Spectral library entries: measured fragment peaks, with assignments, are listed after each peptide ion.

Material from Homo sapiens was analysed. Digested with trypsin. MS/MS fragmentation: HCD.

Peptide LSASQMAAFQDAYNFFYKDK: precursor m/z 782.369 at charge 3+
101.071 512 imm(Q)
104.053 97 imm(M)
110.071 305
120.081 999 imm(F)
129.066 127
129.102 556 y1-H2O
130.086 200 y1-NH3
131.081 106 SA-CO internal
136.075 451 imm(Y)
147.112 313 y1
159.076 225 SA internal
173.128 459 a2
183.112 479 b2-H2O
196.144 201
197.128 333
199.180 171
201.123 434 b2
214.155 494
216.098 336 SQ internal
224.139 187
227.174 120
242.149 319
254.149 350 b3-H2O
258.143 130
262.139 214 y2
274.122 190 MAA internal
276.134 97 FQ internal
337.222 153
338.206 155
347.137 96 SQM internal
355.233 227
390.235 196 y3
391.159 101 FQD internal
438.232 96
459.733 138
553.297 216 y4
700.365 209 y5
772.355 126
793.365 166 y12 2+
828.891 155 y13 2+
847.432 155 y6
860.451 203
860.940 94
864.409 236 y14 2+
918.466 266
929.921 194 y15 2+
961.472 213 y7
990.506 108
991.493 104
1065.539 266
1066.525 113
1070.602 204
1124.531 244 y8
1178.614 155
1179.589 105
1195.585 258 y9
1196.562 121
1291.676 111
1310.608 333 y10
1438.673 155 y11
1504.787 103
1585.734 163 y12
1586.697 122
1656.742 126 y13
Conf.: confident

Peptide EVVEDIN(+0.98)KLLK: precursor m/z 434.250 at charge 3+
102.055 202 a1
110.071 67
120.081 185
129.102 514 y1-H2O
130.086 205 y1-NH3
136.075 130
138.091 69
147.112 365 y1
155.117 58
171.148 56
173.128 18
175.118 84
183.112 999
185.164 19
198.651 21
199.071 27
201.123 697 a2
204.135 19
208.953 23
210.949 53
211.109 90 b2-H2O
215.138 21
226.117 22
227.066 22 ED-H2O internal
229.118 292 b2
242.185 55 y2-H2O
244.128 59 N(+0.98)K internal
245.077 64 ED internal
260.197 120 y2
282.180 25
339.203 26
344.144 81 VED internal
358.211 20 y9 3+
365.246 120 y6 2+
373.280 56 y3
405.227 30
416.083 28
422.759 205 y7 2+
425.740 28
445.312 25
470.295 57 IN(+0.98)KL internal
478.208 25
478.275 441 y8-H2O 2+
487.282 180 y8 2+
501.376 98 y4
518.803 25
527.305 19
536.815 161 y9 2+
567.312 46
585.318 51
586.335 18
616.403 184 y5
678.344 28
696.357 61
698.409 21
713.428 47
714.362 51
729.489 111 y6
809.438 25
813.424 47
827.452 28
844.513 250 y7
955.533 18
973.546 87 y8
Conf.: confident